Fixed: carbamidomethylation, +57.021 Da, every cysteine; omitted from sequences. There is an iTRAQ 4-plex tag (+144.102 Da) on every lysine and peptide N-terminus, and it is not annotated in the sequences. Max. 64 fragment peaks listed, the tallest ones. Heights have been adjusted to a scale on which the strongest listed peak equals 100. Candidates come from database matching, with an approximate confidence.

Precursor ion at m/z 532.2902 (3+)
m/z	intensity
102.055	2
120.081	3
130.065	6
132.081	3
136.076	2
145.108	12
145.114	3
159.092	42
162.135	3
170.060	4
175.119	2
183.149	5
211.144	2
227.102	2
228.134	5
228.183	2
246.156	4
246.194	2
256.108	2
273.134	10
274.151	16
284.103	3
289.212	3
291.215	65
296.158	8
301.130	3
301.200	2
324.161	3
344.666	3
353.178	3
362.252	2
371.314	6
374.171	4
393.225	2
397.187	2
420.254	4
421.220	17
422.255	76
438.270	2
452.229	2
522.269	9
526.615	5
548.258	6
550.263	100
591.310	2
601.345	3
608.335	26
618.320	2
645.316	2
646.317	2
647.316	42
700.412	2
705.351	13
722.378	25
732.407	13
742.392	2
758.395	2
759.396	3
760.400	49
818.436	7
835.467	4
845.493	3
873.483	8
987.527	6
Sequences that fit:
1. EFEPLLNWMK 0.99
Chemical formula: C70[13C]6H115N15[15N]2O18S
Calculated mass: 1593.8469 Da
Precursor mass error: +1.2 ppm
Matched intensity: 88%
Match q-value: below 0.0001
From protein: Endoplasmin (Hsp90b1, P08113)
Measured neutral mass: 1593.849 Da
Order not shown by the fragments: none
Peak identities: 550.26: b(3); 422.26: y(2); 291.22: y(1); 760.40: b(5); 647.32: b(4); 159.09: imm W; 608.34: y(3); 722.38: y(4); 421.22: b(2); 274.15: b(1); 732.41: a(5); 705.35: y(4)-NH3; 145.11: intact tag; 273.13: NW-CO internal; 522.27: a(3); 873.48: b(6); 296.16: y(3)-NH3^2; 818.44: y(5)-NH3; 987.53: b(7); 526.62: prec-NH3^3; 228.13: LN internal; 183.15: PL-CO internal; 246.16: a(1); 835.47: y(5); 374.17: FEP internal; 120.08: imm F; 301.13: NW internal; 353.18: y(4)-NH3^2; 845.49: a(6); 211.14: PL internal; 438.27: PLLN internal; 591.31: y(3)-NH3; 227.10: EP internal; 393.23: a(2); 742.39: b(5)-H2O; 102.06: imm E

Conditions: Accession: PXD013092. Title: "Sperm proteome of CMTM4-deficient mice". The analysed material came from Mus musculus. Sample details: material: sperm; itraq mix: Cmtm4 knockout and wild type. For digestion, trypsin was used. Recorded on Q Exactive.